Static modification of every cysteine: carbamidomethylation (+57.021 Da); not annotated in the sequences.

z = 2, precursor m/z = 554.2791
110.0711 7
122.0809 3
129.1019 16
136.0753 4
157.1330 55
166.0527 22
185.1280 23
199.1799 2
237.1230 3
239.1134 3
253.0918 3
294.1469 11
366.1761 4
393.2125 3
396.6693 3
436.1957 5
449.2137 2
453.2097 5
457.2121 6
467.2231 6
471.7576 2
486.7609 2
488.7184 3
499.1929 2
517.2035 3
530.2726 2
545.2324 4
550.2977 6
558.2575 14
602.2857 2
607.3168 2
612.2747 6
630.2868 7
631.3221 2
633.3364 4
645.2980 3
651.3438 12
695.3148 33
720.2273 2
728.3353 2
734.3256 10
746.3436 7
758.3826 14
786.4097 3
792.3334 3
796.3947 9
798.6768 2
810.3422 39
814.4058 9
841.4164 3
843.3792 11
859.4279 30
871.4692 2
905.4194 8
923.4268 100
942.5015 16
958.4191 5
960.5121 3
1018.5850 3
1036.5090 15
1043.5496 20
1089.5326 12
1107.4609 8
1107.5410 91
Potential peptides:
#1 AILDHTYKM[Oxidation] 99%
Theoretical neutral mass: 1106.5430 Da; Matched intensity: 78%; Backbone bonds with an ion: 8 of 8; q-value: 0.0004; Protein: Actin-like protein 6A (ACTL6A, O96019); Position in protein: 101-109; Precursor neutral mass: 1106.544 Da
Assigned peaks: immonium H at 110.0711, immonium Y at 136.0753, a2 at 157.1330, y1 at 166.0527, b2 at 185.1280, int(HT) at 239.1134, int(DH) at 253.0918, y2 at 294.1469, int(LDH) at 366.1761, y3-CH4SO at 393.2125, y6-H2O++ at 396.6693, y7-H2O++ at 453.2097, y3 at 457.2121, int(LDHT) at 467.2231, b8++ at 471.7576, int(DHTY) at 517.2035, int(HTYK) at 530.2726, b5 at 550.2977, y4 at 558.2575, y5-CH4SO at 631.3221, b6-H2O at 633.3364, b6 at 651.3438, y5 at 695.3148, y6-CH4SO at 746.3436, a7 at 786.4097, y6-H2O at 792.3334, b7-H2O at 796.3947, y6 at 810.3422, b7 at 814.4058, y7-CH4SO at 859.4279, y7-H2O at 905.4194, y7 at 923.4268, b8 at 942.5015, y8 at 1036.5090, prec at 1107.5410

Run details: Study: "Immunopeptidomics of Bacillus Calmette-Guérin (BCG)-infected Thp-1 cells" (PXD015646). Enzyme: none (no digestion step). Tandem mass spectra were obtained on Orbitrap Fusion Lumos.